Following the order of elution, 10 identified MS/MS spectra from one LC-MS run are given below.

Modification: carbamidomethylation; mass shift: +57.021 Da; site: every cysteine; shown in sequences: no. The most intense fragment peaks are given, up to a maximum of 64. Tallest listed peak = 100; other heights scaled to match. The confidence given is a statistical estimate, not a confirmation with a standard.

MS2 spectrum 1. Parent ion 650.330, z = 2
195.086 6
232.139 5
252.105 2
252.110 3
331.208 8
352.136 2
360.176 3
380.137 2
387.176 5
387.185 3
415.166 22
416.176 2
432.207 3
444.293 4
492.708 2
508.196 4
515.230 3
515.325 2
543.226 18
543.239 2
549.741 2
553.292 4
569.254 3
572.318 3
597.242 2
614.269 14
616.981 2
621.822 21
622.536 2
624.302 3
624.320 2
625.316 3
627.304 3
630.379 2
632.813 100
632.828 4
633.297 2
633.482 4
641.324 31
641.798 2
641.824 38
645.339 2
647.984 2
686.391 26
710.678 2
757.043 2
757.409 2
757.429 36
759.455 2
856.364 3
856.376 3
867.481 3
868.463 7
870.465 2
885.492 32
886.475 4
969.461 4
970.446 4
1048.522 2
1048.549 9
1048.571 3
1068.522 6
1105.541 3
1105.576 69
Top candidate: GHGYQAGNAIVGR
P(correct): 0.99
Modifications: none
Backbone bonds with an ion: 10 of 12
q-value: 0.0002
Assigned peaks: 232.14 -> y_2 +GR; 331.21 -> y_3 +V; 444.29 -> y_4 +I; 515.33 -> y_5 +A; 686.39 -> y_7 +GN; 757.43 -> y_8 +A; 885.49 -> y_9 +Q; 1048.55 -> y_10 +Y; 1105.58 -> y_11 +G; 553.29 -> y_11²⁺; 621.82 -> y_12²⁺ +H; 195.09 -> b_2 +GH; 252.11 -> b_3 +G; 415.17 -> b_4 +Y; 543.23 -> b_5 +Q; 614.27 -> b_6 +A; 856.36 -> b_9 +GNA; 969.46 -> b_10 +I; 1068.52 -> b_11 +V; 868.46 -> y_9-NH3; 597.24 -> b_6-NH3; 387.18 -> a_4; 641.32 -> p-H2O²⁺; 641.82 -> p-NH3²⁺

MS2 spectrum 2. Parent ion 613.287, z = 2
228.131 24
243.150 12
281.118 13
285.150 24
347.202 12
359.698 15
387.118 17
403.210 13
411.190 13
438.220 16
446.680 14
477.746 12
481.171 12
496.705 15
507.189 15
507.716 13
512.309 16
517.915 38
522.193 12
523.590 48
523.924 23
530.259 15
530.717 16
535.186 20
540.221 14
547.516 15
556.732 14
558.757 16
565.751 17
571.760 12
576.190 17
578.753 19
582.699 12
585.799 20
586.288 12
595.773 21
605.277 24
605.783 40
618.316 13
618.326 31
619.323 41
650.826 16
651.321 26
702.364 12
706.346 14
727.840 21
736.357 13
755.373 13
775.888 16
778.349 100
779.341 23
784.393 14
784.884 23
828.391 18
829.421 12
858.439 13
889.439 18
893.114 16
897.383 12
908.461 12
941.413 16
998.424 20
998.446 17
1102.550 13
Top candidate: LNGYCSDIQR
P(correct): 0.90
Modifications: only the fixed ones
Backbone bonds with an ion: 4 of 9
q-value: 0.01
Assigned peaks: 618.32 -> y_5; 778.35 -> y_6 +C; 941.41 -> y_7 +Y; 998.45 -> y_8 +G; 228.13 -> b_2 +LN

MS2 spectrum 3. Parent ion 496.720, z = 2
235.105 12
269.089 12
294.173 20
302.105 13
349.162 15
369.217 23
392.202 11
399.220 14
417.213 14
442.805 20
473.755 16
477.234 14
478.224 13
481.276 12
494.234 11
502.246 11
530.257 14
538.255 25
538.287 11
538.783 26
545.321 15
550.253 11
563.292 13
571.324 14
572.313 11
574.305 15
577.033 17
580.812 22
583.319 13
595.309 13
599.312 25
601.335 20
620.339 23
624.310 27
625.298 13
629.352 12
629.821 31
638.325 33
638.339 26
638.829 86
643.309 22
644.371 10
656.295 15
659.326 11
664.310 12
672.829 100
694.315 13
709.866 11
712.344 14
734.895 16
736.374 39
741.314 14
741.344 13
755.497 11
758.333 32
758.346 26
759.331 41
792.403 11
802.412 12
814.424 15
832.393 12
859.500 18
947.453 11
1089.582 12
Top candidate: AYDEGYFK
P(correct): 0.90
Modifications: none
Backbone bonds with an ion: 2 of 7
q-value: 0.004
Assigned peaks: 643.31 -> y_5; 758.33 -> y_6 +D; 235.11 -> b_2 +AY; 625.30 -> y_5-H2O; 741.31 -> y_6-NH3

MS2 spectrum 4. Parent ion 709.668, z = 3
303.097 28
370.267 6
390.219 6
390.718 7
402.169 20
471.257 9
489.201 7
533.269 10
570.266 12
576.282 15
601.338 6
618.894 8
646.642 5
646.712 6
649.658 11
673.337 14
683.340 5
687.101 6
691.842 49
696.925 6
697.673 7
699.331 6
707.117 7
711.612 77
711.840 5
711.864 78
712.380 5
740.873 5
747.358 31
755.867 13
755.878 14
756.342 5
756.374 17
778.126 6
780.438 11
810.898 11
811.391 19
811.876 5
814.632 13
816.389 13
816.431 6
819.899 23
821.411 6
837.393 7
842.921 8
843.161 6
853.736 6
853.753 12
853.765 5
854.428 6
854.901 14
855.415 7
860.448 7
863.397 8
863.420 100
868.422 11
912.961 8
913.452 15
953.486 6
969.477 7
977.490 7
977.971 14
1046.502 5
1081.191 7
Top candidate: [+42.0106]-MEVSQQSNVEHTNALQNR
P(correct): 0.99
Modifications: acetylation on the N-terminus
Backbone bonds with an ion: 9 of 17
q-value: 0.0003
Assigned peaks: 601.34 -> y_5; 816.43 -> y_7 +TN; 953.49 -> y_8 +H; 691.84 -> y_12²⁺; 755.87 -> y_13²⁺ +Q; 819.90 -> y_14²⁺ +Q; 863.42 -> y_15²⁺ +S; 912.96 -> y_16²⁺ +V; 977.49 -> y_17²⁺ +E; 303.10 -> b_2 +[+42.0106]-ME; 402.17 -> b_3 +V; 489.20 -> b_4 +S; 683.34 -> y_12-NH3²⁺; 747.36 -> y_13-NH3²⁺; 810.90 -> y_14-H2O²⁺; 811.39 -> y_14-NH3²⁺; 854.43 -> y_15-H2O²⁺; 854.90 -> y_15-NH3²⁺; 756.37 -> y_13²⁺ isotope

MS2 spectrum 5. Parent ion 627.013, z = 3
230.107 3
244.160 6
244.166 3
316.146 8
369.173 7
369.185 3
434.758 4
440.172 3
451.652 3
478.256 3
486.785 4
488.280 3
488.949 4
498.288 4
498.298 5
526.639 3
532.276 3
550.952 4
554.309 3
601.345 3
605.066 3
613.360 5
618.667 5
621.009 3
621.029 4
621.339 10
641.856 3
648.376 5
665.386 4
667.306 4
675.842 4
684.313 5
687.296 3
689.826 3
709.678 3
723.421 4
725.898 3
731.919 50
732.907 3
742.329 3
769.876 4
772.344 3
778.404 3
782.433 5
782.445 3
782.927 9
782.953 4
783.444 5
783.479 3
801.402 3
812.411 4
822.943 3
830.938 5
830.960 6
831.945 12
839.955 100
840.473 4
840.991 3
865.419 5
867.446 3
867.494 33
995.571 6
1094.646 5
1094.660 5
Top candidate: SIDTPAAEVKPPVQTTPK
P(correct): 0.90
Modifications: none
Backbone bonds with an ion: 7 of 17
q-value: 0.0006
Assigned peaks: 244.17 -> y_2 +PK; 867.49 -> y_8; 498.30 -> y_9²⁺ +K; 1094.66 -> y_10 +V; 731.92 -> y_14²⁺; 782.45 -> y_15²⁺ +T; 839.96 -> y_16²⁺ +D; 316.15 -> b_3 +SID; 830.94 -> y_16-H2O²⁺; 621.01 -> p-H2O³⁺; 621.34 -> p-NH3³⁺; 782.95 -> y_15²⁺ isotope

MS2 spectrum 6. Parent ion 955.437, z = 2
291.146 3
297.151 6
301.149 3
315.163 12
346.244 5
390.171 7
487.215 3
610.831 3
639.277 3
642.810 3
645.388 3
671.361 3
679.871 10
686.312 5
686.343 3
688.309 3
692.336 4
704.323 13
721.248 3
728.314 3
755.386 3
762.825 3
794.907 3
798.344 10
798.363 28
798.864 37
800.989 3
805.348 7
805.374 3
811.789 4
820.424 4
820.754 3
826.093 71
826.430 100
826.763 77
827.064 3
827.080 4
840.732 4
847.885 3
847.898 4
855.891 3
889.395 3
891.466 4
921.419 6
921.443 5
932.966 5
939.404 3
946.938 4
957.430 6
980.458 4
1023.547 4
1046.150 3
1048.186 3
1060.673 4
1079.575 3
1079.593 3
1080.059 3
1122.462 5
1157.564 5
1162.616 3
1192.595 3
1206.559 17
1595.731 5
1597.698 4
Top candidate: NTVPYEPSTPFNPSGM[+15.9949]R
P(correct): 0.90
Modifications: oxidation on M16
Backbone bonds with an ion: 4 of 16
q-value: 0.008
Assigned peaks: 921.42 -> y_8; 1206.56 -> y_11 +PST; 1595.73 -> y_14 +PYE; 798.36 -> y_14²⁺; 847.90 -> y_15²⁺ +V; 315.16 -> b_3 +NTV; 704.32 -> b_6 +PYE; 297.15 -> b_3-H2O; 686.31 -> b_6-H2O; 946.94 -> p-NH3²⁺; 798.86 -> y_14²⁺ isotope

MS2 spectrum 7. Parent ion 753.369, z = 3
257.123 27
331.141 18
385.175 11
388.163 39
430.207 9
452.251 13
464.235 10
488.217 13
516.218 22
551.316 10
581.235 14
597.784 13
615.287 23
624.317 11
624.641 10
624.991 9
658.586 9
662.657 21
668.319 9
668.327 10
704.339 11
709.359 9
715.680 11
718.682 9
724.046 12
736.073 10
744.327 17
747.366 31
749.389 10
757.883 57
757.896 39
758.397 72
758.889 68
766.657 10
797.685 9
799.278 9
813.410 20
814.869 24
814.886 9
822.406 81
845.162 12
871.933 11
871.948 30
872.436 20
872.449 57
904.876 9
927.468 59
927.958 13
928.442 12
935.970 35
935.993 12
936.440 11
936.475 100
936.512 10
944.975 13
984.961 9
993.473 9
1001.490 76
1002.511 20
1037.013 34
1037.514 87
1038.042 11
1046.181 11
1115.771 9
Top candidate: NAAMQVEPLGNSATWHVFGTK
P(correct): 0.99
Modifications: none
Backbone bonds with an ion: 10 of 20
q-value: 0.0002
Assigned peaks: 452.25 -> y_4; 551.32 -> y_5 +V; 624.32 -> y_11²⁺; 709.36 -> y_13²⁺ +LG; 757.90 -> y_14²⁺ +P; 822.41 -> y_15²⁺ +E; 871.95 -> y_16²⁺ +V; 935.97 -> y_17²⁺ +Q; 1001.49 -> y_18²⁺ +M; 1037.01 -> y_19²⁺ +A; 257.12 -> b_3 +NAA; 388.16 -> b_4 +M; 516.22 -> b_5 +Q; 615.29 -> b_6 +V; 744.33 -> b_7 +E; 813.41 -> y_15-H2O²⁺; 927.47 -> y_17-NH3²⁺; 936.44 -> b_9-H2O; 993.47 -> b_10-H2O; 747.37 -> p-H2O³⁺; 331.14 -> internal-AMQ; 430.21 -> internal-AMQV; 488.22 -> internal-MQVE; 872.45 -> y_16²⁺ isotope

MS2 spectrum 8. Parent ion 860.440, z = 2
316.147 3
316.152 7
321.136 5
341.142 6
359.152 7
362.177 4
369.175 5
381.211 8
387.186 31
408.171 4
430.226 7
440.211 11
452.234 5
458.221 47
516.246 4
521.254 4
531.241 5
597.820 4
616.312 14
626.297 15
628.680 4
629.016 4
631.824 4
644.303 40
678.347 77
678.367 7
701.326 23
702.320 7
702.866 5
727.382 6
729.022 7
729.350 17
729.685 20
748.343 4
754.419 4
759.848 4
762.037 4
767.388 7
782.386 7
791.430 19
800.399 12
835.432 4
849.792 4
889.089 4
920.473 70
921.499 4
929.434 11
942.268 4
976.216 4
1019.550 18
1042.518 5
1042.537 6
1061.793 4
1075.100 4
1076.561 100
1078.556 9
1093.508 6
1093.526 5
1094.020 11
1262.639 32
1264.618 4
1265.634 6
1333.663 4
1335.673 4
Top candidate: SVEAAWGVEIPEAAYK
P(correct): 0.99
Modifications: none
Backbone bonds with an ion: 10 of 15
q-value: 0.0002
Assigned peaks: 381.21 -> y_3 +AYK; 678.35 -> y_6 +PEA; 791.43 -> y_7 +I; 920.47 -> y_8 +E; 1019.55 -> y_9 +V; 1076.56 -> y_10 +G; 1262.64 -> y_11 +W; 631.82 -> y_11²⁺; 1333.66 -> y_12 +A; 702.87 -> y_13²⁺ +A; 767.39 -> y_14²⁺ +E; 316.15 -> b_3 +SVE; 387.19 -> b_4 +A; 458.22 -> b_5 +A; 644.30 -> b_6 +W; 701.33 -> b_7 +G; 800.40 -> b_8 +V; 929.43 -> b_9 +E; 1042.52 -> b_10 +I; 369.18 -> b_4-H2O; 440.21 -> b_5-H2O; 626.30 -> b_6-H2O; 782.39 -> b_8-H2O; 430.23 -> a_5; 616.31 -> a_6

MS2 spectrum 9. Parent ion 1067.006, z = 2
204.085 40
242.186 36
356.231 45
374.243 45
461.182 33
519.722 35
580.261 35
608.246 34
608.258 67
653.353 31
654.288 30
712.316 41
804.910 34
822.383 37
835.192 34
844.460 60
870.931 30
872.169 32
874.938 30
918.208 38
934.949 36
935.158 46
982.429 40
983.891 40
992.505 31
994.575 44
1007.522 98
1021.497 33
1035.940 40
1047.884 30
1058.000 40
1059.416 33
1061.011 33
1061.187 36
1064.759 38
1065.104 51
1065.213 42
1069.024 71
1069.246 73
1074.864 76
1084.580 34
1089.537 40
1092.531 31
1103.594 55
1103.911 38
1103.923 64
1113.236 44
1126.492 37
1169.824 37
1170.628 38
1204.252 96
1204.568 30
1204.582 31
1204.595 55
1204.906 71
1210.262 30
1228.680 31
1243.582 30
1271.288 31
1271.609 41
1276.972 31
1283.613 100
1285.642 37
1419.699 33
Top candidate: TYEDVIEFEYNNLEQVK
P(correct): 0.90
Modifications: none
Backbone bonds with an ion: 6 of 16
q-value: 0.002
Assigned peaks: 374.24 -> y_3 +QVK; 844.46 -> y_7; 1007.52 -> y_8 +Y; 1283.61 -> y_10 +FE; 934.95 -> y_15²⁺; 608.26 -> b_5; 1126.49 -> b_9; 356.23 -> y_3-H2O; 580.26 -> a_5; 1058.00 -> p-H2O²⁺

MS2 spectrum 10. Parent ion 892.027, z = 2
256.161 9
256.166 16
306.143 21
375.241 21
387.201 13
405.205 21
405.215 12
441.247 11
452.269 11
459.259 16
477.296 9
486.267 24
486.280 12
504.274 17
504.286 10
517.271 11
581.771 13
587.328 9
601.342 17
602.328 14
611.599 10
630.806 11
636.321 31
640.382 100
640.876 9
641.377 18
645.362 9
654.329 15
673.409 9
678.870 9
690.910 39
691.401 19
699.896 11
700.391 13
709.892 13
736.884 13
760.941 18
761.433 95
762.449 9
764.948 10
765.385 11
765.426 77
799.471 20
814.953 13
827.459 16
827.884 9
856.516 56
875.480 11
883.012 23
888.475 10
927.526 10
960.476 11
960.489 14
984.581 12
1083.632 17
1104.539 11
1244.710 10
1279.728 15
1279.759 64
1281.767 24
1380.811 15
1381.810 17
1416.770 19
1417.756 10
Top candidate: VVGFTPVVQPAEISVLK
P(correct): 0.90
Modifications: none
Backbone bonds with an ion: 7 of 16
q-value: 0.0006
Assigned peaks: 856.52 -> y_8; 984.58 -> y_9 +Q; 1083.63 -> y_10 +V; 1279.76 -> y_12 +PV; 640.38 -> y_12²⁺; 1380.81 -> y_13 +T; 690.91 -> y_13²⁺; 256.17 -> b_3 +VVG; 504.29 -> b_5 +FT; 601.34 -> b_6 +P; 700.39 -> b_7 +V; 799.47 -> b_8 +V; 927.53 -> b_9 +Q; 486.27 -> b_5-H2O; 883.01 -> p-H2O²⁺; 306.14 -> internal-GFT; 405.22 -> internal-VGFT; 1381.81 -> y_13 isotope

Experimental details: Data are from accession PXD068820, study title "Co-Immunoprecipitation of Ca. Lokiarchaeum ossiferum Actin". The sample was obtained from Candidatus Lokiarchaeum ossiferum. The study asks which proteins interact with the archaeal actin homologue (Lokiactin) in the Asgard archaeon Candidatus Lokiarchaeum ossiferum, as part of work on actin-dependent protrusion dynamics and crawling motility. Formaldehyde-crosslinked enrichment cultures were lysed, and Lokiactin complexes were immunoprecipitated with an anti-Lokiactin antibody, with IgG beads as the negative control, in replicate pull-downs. Sample conditions: material: formaldehyde-crosslinked cell lysate; treatment: anti-Lokiactin antibody pull-down; extract: immunoprecipitation, on-bead digest. Digestion of the proteins employed trypsin. Instrument used: timsTOF HT.